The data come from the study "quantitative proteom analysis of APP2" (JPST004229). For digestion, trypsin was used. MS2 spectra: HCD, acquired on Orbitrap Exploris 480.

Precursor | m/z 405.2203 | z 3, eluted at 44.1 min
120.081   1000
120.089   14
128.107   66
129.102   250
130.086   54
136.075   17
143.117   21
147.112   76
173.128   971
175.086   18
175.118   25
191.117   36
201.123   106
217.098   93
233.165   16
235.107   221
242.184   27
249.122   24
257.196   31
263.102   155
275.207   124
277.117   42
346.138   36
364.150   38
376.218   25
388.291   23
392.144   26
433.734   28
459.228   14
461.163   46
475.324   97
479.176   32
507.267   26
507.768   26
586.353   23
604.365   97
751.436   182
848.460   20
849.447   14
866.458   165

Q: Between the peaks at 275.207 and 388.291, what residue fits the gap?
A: The spacing of 113.084 matches leucine or isoleucine (L/I), whose residue mass is 113.084.

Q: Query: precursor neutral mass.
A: 1212.639 Da, which is the difference m/z − 1.00728 multiplied by 3.

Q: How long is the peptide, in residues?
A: Length: 10 residues.

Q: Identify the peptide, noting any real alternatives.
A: SIFDFESIKK
How sure: 99%

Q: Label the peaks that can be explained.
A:
m/z 120.081: F immonium
m/z 129.102: y1-H2O
m/z 130.086: y1-NH3
m/z 147.112: y1
m/z 173.128: a2
m/z 201.123: b2
m/z 235.107: int FD-CO
m/z 242.184: int IK
m/z 249.122: int FE-CO
m/z 257.196: y2-H2O
m/z 263.102: int FD
m/z 275.207: y2
m/z 277.117: int FE
m/z 346.138: int FES-H2O
m/z 364.150: int FES
m/z 376.218: y6(2+)
m/z 388.291: y3
m/z 392.144: int DFE
m/z 433.734: y7(2+)
m/z 475.324: y4
m/z 479.176: int DFES
m/z 507.267: y8(2+)
m/z 507.768: y8(2+) isotope
m/z 586.353: y5-H2O
m/z 604.365: y5
m/z 751.436: y6
m/z 866.458: y7

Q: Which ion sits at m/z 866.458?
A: The peak at m/z 866.458 belongs to y7, i.e. the last 7 residues (DFESIKK), charge 1+.

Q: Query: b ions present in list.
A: b2.

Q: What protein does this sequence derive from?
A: Probable phosphoglucomutase, cytoplasmic 2 (At1g70730, Q9SGC1), residues 207 to 216; it is shared, with other genes numbering 3.

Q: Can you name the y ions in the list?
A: y1, y2, y3, y4, y5, y6, y7 and y8.